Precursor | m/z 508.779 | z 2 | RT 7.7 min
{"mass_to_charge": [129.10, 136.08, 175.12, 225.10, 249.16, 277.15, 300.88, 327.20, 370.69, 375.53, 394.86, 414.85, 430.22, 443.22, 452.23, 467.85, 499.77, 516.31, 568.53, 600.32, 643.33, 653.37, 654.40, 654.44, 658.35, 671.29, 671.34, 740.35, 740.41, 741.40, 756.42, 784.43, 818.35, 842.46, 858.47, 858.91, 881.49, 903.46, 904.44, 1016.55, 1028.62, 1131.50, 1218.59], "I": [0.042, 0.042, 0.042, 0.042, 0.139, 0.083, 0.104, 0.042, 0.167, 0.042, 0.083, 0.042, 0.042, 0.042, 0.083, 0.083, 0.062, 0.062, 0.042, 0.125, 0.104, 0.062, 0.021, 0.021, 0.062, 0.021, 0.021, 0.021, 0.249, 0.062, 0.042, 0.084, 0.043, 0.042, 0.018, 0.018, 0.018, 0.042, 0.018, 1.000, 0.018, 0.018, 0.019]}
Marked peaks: 175.12 = y1+ +R, 516.31 = y4+ +VIE, 653.37 = y5+ +H, 740.41 = y6+ +S, 903.46 = y7+ +Y, 452.23 = y7++, 277.15 = b2+ +IY, 600.32 = b5+ +SHV, 443.22 = y7-H2O++, 249.16 = a2+, 499.77 = p-H2O++, 1016.55 = p+, 136.08 = Imm-Y
Best match: IYSHVIER (99%)
Mods: none | Chemical formula: C46H73N13O13 | Theoretical neutral mass: 1015.5451 Da | Explained intensity: 59% | Bond coverage: 6 of 7 | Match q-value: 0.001 | Observed mass: 1015.543 Da | Order not fixed by the main ion series: I6-E7

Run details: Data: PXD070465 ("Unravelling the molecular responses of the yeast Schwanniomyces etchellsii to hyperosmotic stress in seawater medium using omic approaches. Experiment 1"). The sample: organism: Schwanniomyces etchellsii; strain: CECT 11406; material: yeast cells. The protease used was trypsin. Spectra from TripleTOF 6600+.